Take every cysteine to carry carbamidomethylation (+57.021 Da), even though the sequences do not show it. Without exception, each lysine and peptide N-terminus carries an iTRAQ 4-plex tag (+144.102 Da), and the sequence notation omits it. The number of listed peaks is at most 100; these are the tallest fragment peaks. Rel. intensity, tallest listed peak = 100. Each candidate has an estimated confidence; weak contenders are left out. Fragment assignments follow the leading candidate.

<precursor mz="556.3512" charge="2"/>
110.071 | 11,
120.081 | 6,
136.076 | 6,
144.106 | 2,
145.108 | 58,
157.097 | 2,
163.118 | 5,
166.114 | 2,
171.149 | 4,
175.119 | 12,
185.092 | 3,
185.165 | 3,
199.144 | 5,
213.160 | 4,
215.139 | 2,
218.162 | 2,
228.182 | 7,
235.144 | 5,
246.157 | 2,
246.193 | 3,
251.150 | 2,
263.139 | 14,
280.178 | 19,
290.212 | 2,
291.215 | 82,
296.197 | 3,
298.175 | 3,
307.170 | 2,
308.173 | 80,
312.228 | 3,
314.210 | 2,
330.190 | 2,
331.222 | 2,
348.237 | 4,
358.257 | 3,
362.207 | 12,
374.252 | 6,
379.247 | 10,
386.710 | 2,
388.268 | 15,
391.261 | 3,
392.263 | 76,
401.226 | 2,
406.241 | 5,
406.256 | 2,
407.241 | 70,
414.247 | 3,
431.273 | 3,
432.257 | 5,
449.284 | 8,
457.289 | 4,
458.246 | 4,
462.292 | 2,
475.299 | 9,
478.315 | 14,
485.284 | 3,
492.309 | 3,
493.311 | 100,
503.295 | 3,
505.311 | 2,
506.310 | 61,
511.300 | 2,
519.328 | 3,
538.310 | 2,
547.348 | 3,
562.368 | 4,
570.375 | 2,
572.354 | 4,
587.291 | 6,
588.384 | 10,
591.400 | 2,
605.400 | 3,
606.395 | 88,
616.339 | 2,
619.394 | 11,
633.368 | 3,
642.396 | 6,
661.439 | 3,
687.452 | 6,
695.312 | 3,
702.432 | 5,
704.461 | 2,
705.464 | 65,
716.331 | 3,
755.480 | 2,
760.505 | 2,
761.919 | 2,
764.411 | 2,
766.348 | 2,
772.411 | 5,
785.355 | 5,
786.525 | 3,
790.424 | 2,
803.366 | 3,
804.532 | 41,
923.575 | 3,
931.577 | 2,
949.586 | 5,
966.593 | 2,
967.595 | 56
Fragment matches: 136.076 immonium Y; 145.108 tag ion; 171.149 int(VV-CO); 185.165 int(VL-CO); 199.144 int(VV); 213.160 int(VL); 215.139 int(LT); 280.178 a1+; 291.215 y1+; 296.197 int(VLT-H2O); 308.173 b1+; 312.228 int(VVL); 314.210 int(VLT); 374.252 y2-H2O+; 379.247 a2+; 392.263 y2+; 407.241 b2+; 475.299 y3-H2O+; 478.315 a3+; 493.311 y3+; 506.310 b3+; 547.348 precursor-H2O++; 588.384 y4-H2O+; 591.400 a4+; 606.395 y4+; 619.394 b4+; 687.452 y5-H2O+; 702.432 b5-H2O+; 705.464 y5+; 786.525 y6-H2O+; 804.532 y6+
Top candidate: YVVLTTK
Confidence: very high, 99%
PTMs: only the fixed ones; Formula: C47[13C]6H90N10[15N]2O13; Monoisotopic mass: 1110.6892 Da; Precursor error: -1.2 ppm; Cleavages seen: 6 of 6; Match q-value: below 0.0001; From protein: Tissue alpha-L-fucosidase (Fuca1, Q99LJ1); Location: 117-123; Measured neutral mass: 1110.688 Da

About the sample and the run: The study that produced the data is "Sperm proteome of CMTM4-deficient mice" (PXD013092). organism=Mus musculus. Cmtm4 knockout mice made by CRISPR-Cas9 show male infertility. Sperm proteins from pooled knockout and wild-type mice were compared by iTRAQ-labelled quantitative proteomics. Experimental condition: material: sperm; itraq mix: Cmtm4 knockout and wild type. Digestion was done with trypsin. What were the spectra measured on? Q Exactive.